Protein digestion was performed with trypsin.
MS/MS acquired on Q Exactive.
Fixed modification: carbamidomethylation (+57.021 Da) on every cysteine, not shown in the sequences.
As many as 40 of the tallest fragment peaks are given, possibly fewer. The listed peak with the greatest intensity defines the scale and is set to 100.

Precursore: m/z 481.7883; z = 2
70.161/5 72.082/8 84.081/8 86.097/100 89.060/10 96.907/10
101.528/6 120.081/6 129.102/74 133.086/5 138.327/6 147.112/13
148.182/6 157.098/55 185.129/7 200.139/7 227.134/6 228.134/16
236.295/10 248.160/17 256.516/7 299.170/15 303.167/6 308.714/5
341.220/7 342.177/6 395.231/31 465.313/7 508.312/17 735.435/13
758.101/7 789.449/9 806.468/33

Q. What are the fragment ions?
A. y1 147.112, y2 248.160, y3 395.231, y4 508.312, y6 735.435, y7 806.468, b1 157.098, b2 228.134, b3 342.177, y7-NH3 789.449, a1 129.102, a2 200.139, ANI internal 299.170, NIL internal 341.220, immonium K-NH3 84.081, immonium L/I 86.097, immonium F 120.081

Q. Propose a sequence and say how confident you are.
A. [+43.0058]-LANILFTK
Confidence: 85%

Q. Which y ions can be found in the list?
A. y1, y2, y3, y4, y6 and y7.

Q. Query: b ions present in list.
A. b1, b2 and b3.

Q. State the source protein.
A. NADP-retinol dehydrogenase (Rdh11, Q6TUD3), residues 288 to 295; it is shared, with other genes numbering 1.

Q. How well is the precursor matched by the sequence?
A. Calculation gives m/z 481.7871, hence an error of +2.5 ppm.